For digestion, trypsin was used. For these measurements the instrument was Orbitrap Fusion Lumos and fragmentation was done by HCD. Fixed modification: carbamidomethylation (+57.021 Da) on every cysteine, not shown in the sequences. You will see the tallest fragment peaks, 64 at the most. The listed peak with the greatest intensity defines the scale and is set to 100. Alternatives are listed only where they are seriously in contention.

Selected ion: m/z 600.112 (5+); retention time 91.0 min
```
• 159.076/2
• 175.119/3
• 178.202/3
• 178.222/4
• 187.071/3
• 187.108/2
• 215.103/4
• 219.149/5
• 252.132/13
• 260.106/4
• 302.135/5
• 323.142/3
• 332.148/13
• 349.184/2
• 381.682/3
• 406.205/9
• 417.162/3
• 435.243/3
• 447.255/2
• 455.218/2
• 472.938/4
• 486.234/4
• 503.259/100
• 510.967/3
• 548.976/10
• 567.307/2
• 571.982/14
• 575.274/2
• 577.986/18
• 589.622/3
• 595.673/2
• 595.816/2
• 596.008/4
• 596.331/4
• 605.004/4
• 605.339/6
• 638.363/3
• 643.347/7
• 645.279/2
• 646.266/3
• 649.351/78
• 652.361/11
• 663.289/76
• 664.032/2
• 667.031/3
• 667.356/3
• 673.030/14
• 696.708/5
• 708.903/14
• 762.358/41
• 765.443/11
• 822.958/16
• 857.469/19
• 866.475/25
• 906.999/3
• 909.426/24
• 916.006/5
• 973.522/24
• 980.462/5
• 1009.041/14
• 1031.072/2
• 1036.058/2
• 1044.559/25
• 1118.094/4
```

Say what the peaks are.
- y(1) +R, 175.119
- y(3) +SS, 349.184
- y(4) +G, 406.205
- y(5) +P, 503.259
- y(5)(2+), 252.132
- y(6) +C, 663.289
- y(6)(2+), 332.148
- y(7) +V, 762.358
- y(7)(2+), 381.682
- y(8) +F, 909.426
- y(8)(2+), 455.218
- y(9) +A, 980.462
- b(10)(2+), 567.307
- b(11)(2+) +G, 595.816
- b(12)(2+) +I, 652.361
- b(12)(3+), 435.243
- b(13)(2+) +I, 708.903
- b(13)(3+), 472.938
- b(14)(2+) +L, 765.443
- b(15)(2+) +D, 822.958
- b(15)(3+), 548.976
- b(16)(2+) +S, 866.475
- b(16)(3+), 577.986
- b(17)(2+) +V, 916.006
- b(18)(2+) +D, 973.522
- b(18)(3+), 649.351
- b(19)(2+) +A, 1009.041
- b(19)(3+), 673.030
- b(20)(2+) +A, 1044.559
- b(20)(3+), 696.708
- b(21)(2+) +F, 1118.094
- y(5)-NH3, 486.234
- y(6)-H2O, 645.279
- y(6)-NH3, 646.266
- y(6)-H2O(2+), 323.142
- b(5)-H2O, 638.363
- b(16)-H2O(2+), 857.469
- b(17)-H2O(2+), 906.999
- internal-DA-CO, 159.076
- internal-DA, 187.071
- internal-SV, 187.108
- internal-VD, 215.103
- internal-VC, 260.106
- internal-DSV, 302.135
- internal-DSVD, 417.162

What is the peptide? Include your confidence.
RLEKEVGSPHGIILDSVDAAFVCPGSSR
How sure: 0.99

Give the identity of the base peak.
At m/z 503.259: y(5), corresponding to the last 5 residues (PGSSR), charge 1+.